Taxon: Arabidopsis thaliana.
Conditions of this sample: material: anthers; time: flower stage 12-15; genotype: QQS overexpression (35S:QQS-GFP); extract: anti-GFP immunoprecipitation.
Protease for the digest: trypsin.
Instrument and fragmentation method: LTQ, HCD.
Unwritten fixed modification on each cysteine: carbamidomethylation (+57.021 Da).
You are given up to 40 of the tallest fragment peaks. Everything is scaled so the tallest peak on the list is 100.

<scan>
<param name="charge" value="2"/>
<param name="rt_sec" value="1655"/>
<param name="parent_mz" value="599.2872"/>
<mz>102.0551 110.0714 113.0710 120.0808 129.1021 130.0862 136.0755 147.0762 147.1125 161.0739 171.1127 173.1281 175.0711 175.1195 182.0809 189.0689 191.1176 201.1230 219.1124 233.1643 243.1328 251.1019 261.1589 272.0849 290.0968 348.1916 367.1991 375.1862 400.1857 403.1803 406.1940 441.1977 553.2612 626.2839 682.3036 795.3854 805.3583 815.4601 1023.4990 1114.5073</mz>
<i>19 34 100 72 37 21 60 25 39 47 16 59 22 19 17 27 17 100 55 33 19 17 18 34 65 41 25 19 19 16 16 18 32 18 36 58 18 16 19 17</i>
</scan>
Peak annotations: 120.08 [immonium F], 290.10 [b3], 795.39 [y7], 147.11 [y1], 129.10 [y1-H2O], 682.30 [y6], 272.08 [b3-H2O], 553.26 [y5], 147.08 [a2], 175.07 [b2], 130.09 [y1-NH3], 375.19 [a4], 1023.50 [y9], 102.06 [immonium E], 406.19 [y4], 403.18 [b4]
Proposed sequence: SSDIIEFGSDK
Confidence: 0.99
Runners-up: none close
Modified residues: none
Formula: C51H80N12O21
Error: +3.1 ppm
Explained intensity: 39%
Cleavages seen: 7 of 10
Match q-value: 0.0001
Residues the ladder does not order: G8-D10